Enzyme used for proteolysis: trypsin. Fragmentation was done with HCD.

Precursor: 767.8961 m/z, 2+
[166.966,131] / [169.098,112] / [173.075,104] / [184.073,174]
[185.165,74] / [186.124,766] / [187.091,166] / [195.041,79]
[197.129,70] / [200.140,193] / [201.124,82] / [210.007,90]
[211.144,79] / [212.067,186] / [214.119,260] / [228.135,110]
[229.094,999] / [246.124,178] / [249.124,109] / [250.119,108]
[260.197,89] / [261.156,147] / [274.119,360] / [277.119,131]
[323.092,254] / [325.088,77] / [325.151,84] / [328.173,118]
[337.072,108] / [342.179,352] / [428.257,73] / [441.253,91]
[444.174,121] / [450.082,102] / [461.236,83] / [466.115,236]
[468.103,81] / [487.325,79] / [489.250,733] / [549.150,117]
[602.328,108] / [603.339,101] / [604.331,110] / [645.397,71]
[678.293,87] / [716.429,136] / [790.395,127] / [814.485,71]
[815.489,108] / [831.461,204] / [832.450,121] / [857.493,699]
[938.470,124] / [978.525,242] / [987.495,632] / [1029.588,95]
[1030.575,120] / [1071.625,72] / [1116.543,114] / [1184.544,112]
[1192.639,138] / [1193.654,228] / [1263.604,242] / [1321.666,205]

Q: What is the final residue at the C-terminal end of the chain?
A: K, lysine.

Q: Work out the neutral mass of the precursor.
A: 1533.778 Da, the result of (m/z minus 1.00728) times 2.

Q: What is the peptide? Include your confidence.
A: NVDDLFDASANILK, 99%

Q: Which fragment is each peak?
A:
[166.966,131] none / [169.098,112] none / [173.075,104] none / [184.073,174] none
[185.165,74] none / [186.124,766] a2 / [187.091,166] none / [195.041,79] none
[197.129,70] none / [200.140,193] none / [201.124,82] none / [210.007,90] none
[211.144,79] none / [212.067,186] none / [214.119,260] b2 / [228.135,110] none
[229.094,999] none / [246.124,178] none / [249.124,109] none / [250.119,108] none
[260.197,89] y2 / [261.156,147] none / [274.119,360] none / [277.119,131] none
[323.092,254] none / [325.088,77] none / [325.151,84] none / [328.173,118] none
[337.072,108] none / [342.179,352] none / [428.257,73] none / [441.253,91] none
[444.174,121] b4 / [450.082,102] none / [461.236,83] none / [466.115,236] none
[468.103,81] none / [487.325,79] y4 / [489.250,733] none / [549.150,117] none
[602.328,108] none / [603.339,101] none / [604.331,110] none / [645.397,71] y6
[678.293,87] none / [716.429,136] y7 / [790.395,127] none / [814.485,71] none
[815.489,108] none / [831.461,204] y8 / [832.450,121] none / [857.493,699] none
[938.470,124] none / [978.525,242] y9 / [987.495,632] none / [1029.588,95] none
[1030.575,120] none / [1071.625,72] none / [1116.543,114] none / [1184.544,112] none
[1192.639,138] none / [1193.654,228] none / [1263.604,242] none / [1321.666,205] y12